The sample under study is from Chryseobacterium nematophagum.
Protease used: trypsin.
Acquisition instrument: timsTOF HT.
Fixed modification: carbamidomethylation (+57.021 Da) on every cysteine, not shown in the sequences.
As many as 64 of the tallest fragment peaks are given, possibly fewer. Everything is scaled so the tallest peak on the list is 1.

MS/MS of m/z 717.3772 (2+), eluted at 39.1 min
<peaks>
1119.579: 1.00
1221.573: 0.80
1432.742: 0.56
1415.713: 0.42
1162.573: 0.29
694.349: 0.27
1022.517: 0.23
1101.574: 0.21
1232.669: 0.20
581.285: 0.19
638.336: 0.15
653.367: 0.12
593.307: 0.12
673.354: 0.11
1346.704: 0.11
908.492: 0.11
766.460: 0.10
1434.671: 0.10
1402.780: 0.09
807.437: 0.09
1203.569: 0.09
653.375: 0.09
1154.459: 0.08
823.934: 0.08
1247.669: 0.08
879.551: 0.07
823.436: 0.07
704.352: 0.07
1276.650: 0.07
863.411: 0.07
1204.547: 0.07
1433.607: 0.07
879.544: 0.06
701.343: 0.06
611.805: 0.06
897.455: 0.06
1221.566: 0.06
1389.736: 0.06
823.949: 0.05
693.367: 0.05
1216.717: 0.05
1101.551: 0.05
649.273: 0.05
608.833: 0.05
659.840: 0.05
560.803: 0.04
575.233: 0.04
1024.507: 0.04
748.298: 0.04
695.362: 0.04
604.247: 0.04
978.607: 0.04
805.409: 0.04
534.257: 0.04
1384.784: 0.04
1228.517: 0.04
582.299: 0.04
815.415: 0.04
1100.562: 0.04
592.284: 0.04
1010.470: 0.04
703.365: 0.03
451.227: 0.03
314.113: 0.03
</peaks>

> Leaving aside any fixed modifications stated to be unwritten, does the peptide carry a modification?
Yes, the peptide has deamidation on Q11.

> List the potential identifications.
SNLPNTITAAQ[Deamidated]FR 0.98

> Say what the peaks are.
451.227 is y3; 593.307 is y5; 694.349 is y6; 807.437 is y7; 823.436 is b8-18; 908.492 is y8; 1022.517 is y9; 1101.574 is y10-18; 1119.579 is y10; 1232.669 is y11; 1346.704 is y12

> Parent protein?
Uncharacterized protein (D1632_00145, A0A3M7LEV2), residues 345 to 357 (not unique: other genes encoding it, 2).